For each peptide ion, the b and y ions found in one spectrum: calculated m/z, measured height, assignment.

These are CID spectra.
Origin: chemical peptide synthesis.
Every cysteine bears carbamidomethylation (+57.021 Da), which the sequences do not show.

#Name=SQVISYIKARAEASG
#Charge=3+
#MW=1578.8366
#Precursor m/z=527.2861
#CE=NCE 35
163.07,1 y2
216.10,18 b2
234.11,1 y3
315.17,8 b3
331.17,1 y7^2
363.15,1 y4
395.21,3 y8^2
428.25,2 b4
434.19,1 y5
460.27,1 b8^2
495.78,4 b9^2
533.29,1 y10^2
576.80,12 y11^2
590.29,1 y6
609.35,1 b11^2
633.35,57 y12^2
661.33,1 y7
673.88,3 b12^2
678.35,1 b6
682.88,100 y13^2
709.39,3 b13^2
746.91,1 y14^2
752.91,6 b14^2
789.42,1 y8
791.43,1 b7
902.51,1 y9
919.52,1 b8
990.56,1 b9
1152.60,1 y11
//

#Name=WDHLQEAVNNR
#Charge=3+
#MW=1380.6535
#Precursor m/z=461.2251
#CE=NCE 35
145.08,1 y2^2
251.64,1 y4^2
276.63,2 b4^2
415.71,3 y7^2
439.17,3 b3
472.25,2 y8^2
502.27,100 y4
540.78,3 y9^2
547.26,1 b9^2
552.26,6 b4
573.31,35 y5
598.29,13 y10^2
604.28,1 b10^2
680.32,13 b5
702.35,20 y6
809.36,10 b6
830.41,1 y7
880.39,18 b7
943.50,1 y8
979.46,1 b8
1093.51,1 b9
//

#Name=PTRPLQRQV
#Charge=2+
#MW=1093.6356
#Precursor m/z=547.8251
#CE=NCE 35
199.11,3 b2
246.14,2 y2
283.18,1 b5^2
322.20,1 y5^2
347.21,2 b6^2
355.21,33 b3
370.72,3 y6^2
402.25,4 y3
425.26,70 b7^2
448.77,9 y7^2
452.26,2 b4
489.29,61 b8^2
530.30,10 y4
565.35,5 b5
643.39,2 y5
693.40,14 b6
740.44,100 y6
849.51,4 b7
896.54,1 y7
977.56,1 b8
997.59,1 y8
//

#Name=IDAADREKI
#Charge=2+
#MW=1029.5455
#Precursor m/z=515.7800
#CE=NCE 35
229.12,23 b2
260.20,5 y2
273.17,1 y4^2
300.16,9 b3
321.66,1 b6^2
330.69,1 y5^2
366.21,1 y6^2
371.19,4 b4
386.19,2 b7^2
389.24,1 y3
401.72,100 y7^2
450.23,49 b8^2
459.24,91 y8^2
486.22,17 b5
545.34,20 y4
642.32,3 b6
660.37,10 y5
731.40,13 y6
771.36,13 b7
802.44,22 y7
899.46,8 b8
917.47,10 y8
//

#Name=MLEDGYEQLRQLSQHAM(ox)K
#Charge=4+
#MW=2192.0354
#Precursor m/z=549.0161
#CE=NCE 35
168.09,1 y4^3
183.10,1 y3^2
210.77,1 y5^3
245.13,14 b2
251.63,1 y4^2
277.48,1 y7^3
294.15,1 y2
315.66,1 y5^2
320.16,1 y8^3
359.17,1 y6^2
365.19,1 y3
372.20,1 y9^3
374.17,3 b3
409.89,1 y10^3
415.71,1 y7^2
452.58,2 y11^3
489.20,2 b4
495.59,3 y12^3
502.24,2 y4
557.79,2 y9^2
568.95,14 y14^3
607.30,26 y15^3
610.29,1 b15^3
614.33,1 y10^2
618.29,1 b10^2
630.30,1 y5
650.31,100 y16^3
678.36,3 y11^2
682.32,4 b11^2
688.01,42 y17^3
709.29,2 b6
717.33,2 y6
738.86,1 b12^2
742.89,3 y12^2
782.38,1 b13^2
824.42,1 y13^2
830.42,1 y7
838.33,1 b7
846.41,1 b14^2
852.93,2 y14^2
910.44,4 y15^2
950.45,1 b16^2
958.48,1 y8
966.39,1 b8
974.96,1 y16^2
//

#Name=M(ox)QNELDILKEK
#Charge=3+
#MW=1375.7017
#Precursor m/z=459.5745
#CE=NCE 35
147.11,3 y1
202.63,2 y3^2
259.17,14 y4^2
276.10,17 b2
276.16,17 y2
315.71,52 y5^2
373.23,43 y6^2
390.14,3 b3
404.25,22 y3
429.77,40 y7^2
494.29,22 y8^2
517.33,36 y4
519.19,32 b4
551.28,100 b9^2
551.31,100 y9^2
615.34,23 y10^2
615.81,23 b10^2
630.42,15 y5
632.27,6 b5
745.45,21 y6
747.30,30 b6
858.53,3 y7
860.38,5 b7
973.47,5 b8
1101.56,1 b9
1101.61,1 y9
//

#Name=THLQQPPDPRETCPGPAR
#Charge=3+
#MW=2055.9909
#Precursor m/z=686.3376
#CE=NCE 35
239.11,3 b2
246.16,1 y2
249.15,1 y5^2
329.16,1 y6^2
343.21,1 y3
352.20,3 b3
353.19,1 b6^2
400.23,1 y4
444.21,1 y8^2
459.23,1 b8^2
480.26,2 b4
497.28,1 y5
522.26,1 y9^2
570.78,100 y10^2
585.80,1 b10^2
608.32,10 b5
628.30,1 y11^2
650.33,1 b11^2
676.82,3 y12^2
705.37,1 b6
725.35,10 y13^2
758.36,1 y7
780.86,2 b13^2
789.38,2 y14^2
802.42,1 b7
829.39,1 b14^2
853.41,6 y15^2
857.90,1 b15^2
887.40,1 y8
909.95,20 y16^2
917.45,44 b8
941.95,1 b17^2
978.48,1 y17^2
1014.50,1 b9
1043.51,1 y9
1140.56,2 y10
1170.60,1 b10
//

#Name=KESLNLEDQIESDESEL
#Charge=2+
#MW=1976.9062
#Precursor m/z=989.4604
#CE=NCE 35
345.18,2 b3
348.18,7 y3
458.26,8 b4
465.23,1 b8^2
477.22,3 y4
529.26,1 b9^2
572.30,8 b5
592.25,4 y5
650.33,2 b11^2
679.28,22 y6
685.39,30 b6
751.35,9 b13^2
808.32,53 y7
814.43,60 b7
815.88,36 b14^2
859.39,35 b15^2
921.40,27 y8
923.91,81 b16^2
929.46,31 b8
1049.46,18 y9
1057.52,32 b9
1164.49,26 y10
1170.60,100 b10
1293.53,20 y11
1299.64,68 b11
1386.67,18 b12
1406.62,10 y12
1501.70,13 b13
1520.66,10 y13
1630.74,19 b14
1633.74,3 y14
1717.78,7 b15
1720.78,4 y15
1849.82,1 y16
//

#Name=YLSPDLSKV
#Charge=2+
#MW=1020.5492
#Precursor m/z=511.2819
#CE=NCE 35
246.18,2 y2
277.15,41 b2
281.17,1 y5^2
329.69,1 y6^2
333.21,3 y3
364.19,34 b3
373.21,7 y7^2
429.75,1 y8^2
446.30,2 y4
452.74,5 b8^2
561.32,1 y5
576.27,1 b5
658.38,27 y6
689.35,2 b6
745.41,100 y7
776.38,4 b7
858.49,2 y8
904.48,4 b8
//

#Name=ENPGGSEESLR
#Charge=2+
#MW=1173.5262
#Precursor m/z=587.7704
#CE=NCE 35
175.12,1 y1
244.09,4 b2
288.20,1 y2
317.16,1 y5^2
341.15,1 b3
375.24,4 y3
389.19,1 y7^2
398.17,1 b4
455.19,1 b5
466.23,100 y9^2
504.28,3 y4
523.25,1 y10^2
542.22,1 b6
633.32,5 y5
671.26,1 b7
720.35,4 y6
777.37,5 y7
800.31,1 b8
834.40,2 y8
887.34,1 b9
931.45,19 y9
1000.42,1 b10
1045.49,1 y10
//

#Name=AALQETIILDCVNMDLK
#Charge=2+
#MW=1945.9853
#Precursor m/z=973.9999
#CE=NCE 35
375.22,12 y3
384.22,3 b4
506.26,12 y4
513.27,6 b5
554.26,1 y9^2
614.31,8 b6
620.31,31 y5
667.35,2 y11^2
719.38,10 y6
727.40,24 b7
782.39,5 y13^2
840.48,36 b8
846.42,11 y14^2
879.41,39 y7
902.96,13 y15^2
938.48,6 y16^2
953.57,33 b9
994.43,90 y8
1068.59,13 b10
1107.52,92 y9
1220.60,100 y10
1228.62,7 b11
1327.69,11 b12
1333.69,18 y11
1434.73,15 y12
1441.74,10 b13
1563.78,9 y13
1572.78,17 b14
1687.80,8 b15
1691.83,1 y14
1800.89,7 b16
//

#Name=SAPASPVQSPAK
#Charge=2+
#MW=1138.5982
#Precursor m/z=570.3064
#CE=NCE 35
218.15,1 y2
256.13,1 b3
315.18,1 y6^2
315.20,1 y3
327.17,1 b4
402.23,1 y4
414.20,2 b5
491.27,100 y10^2
511.25,1 b6
526.79,1 y11^2
530.29,1 y5
610.32,1 b7
629.36,1 y6
726.41,6 y7
738.38,1 b8
813.45,4 y8
825.41,1 b9
884.48,1 y9
922.46,1 b10
981.54,2 y10
993.50,1 b11
1052.57,1 y11
//